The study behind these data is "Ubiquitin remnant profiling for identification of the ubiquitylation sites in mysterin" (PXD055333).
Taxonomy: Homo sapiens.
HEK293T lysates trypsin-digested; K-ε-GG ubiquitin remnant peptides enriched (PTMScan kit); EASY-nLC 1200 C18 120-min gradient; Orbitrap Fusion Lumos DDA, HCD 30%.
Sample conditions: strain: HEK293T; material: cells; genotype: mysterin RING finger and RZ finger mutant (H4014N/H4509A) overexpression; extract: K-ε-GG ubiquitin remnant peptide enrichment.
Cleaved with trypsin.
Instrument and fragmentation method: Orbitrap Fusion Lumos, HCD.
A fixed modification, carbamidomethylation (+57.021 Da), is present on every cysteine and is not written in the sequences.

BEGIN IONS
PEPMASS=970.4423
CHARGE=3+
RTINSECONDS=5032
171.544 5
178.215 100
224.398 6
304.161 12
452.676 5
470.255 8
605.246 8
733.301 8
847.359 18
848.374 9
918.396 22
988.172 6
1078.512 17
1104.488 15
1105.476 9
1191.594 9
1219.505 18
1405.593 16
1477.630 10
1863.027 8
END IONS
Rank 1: FMK(+114.04)CGGGLLIGGQAWDWANQGEDER
Probability: 0.90
Modified residues: a diglycine remnant of ubiquitin on K3
Molecular formula: C125H185N37O40S2
Precursor mass error: +1.0 ppm
Bonds covered: 10 of 24
From protein: TRPM8 channel-associated factor 1 (TCAF1, Q9Y4C2)
Position in protein: 141-165
Taxon: Homo sapiens
Stretches of unproven order: F1-L9, G11-A14, G21-D23, E24-R25
Fragment assignments:
918.40 y8
847.36 y7
1219.51 y10
1078.51 b9
1405.59 y11
1104.49 y9
304.16 y2
1191.59 b10
605.25 y5
733.30 y6